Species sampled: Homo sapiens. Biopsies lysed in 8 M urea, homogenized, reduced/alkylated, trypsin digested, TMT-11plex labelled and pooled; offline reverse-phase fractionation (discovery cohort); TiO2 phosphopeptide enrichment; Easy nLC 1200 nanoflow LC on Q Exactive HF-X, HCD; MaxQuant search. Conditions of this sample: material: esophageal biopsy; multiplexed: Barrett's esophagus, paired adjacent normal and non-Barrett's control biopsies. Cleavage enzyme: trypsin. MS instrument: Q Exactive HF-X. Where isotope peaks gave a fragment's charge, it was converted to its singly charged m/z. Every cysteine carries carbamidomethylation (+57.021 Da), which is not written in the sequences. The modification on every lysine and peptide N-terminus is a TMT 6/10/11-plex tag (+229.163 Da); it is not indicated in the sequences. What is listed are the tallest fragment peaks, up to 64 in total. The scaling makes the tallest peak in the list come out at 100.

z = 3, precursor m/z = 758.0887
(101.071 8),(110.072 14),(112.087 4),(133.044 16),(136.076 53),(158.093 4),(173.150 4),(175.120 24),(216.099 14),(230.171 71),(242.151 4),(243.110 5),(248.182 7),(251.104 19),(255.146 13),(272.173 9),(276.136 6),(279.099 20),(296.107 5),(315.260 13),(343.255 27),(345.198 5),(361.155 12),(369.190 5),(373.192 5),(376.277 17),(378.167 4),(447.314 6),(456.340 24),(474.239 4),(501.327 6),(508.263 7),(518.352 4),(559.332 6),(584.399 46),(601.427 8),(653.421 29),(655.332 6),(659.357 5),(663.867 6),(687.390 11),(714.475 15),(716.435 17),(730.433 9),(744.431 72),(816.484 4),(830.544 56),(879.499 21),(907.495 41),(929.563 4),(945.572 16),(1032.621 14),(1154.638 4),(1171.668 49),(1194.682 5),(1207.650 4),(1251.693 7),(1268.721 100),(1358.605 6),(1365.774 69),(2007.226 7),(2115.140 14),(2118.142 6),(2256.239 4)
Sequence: LLQCYPPPEDAAVKGR [0.99]
Modifications: only the fixed ones
Molecular formula: C96[13C]8H168N24[15N]2O28S
Theoretical neutral mass: 2271.2451 Da
Intensity explained: 68%
Backbone bonds with an ion: 10 of 15
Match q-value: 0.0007
From protein: AP-2 complex subunit alpha-1 (AP2A1, O95782)
Precursor neutral mass: 2271.244 Da
Peak labels: {"101.071": "Imm-Q", "112.087": "Imm-R-NH3", "133.044": "Imm-C(cam)", "136.076": "Imm-Y", "158.093": "y1-NH3", "175.120": "y1", "230.171": "tag ion", "242.151": "int. LQ", "315.260": "a1", "343.255": "b1", "456.340": "b2", "584.399": "b3", "716.435": "a4", "744.431": "b4", "830.544": "y6", "879.499": "a5", "907.495": "b5", "945.572": "y7", "1154.638": "y9-NH3", "1171.668": "y9", "1251.693": "y10-NH3", "1268.721": "y10", "1365.774": "y11"}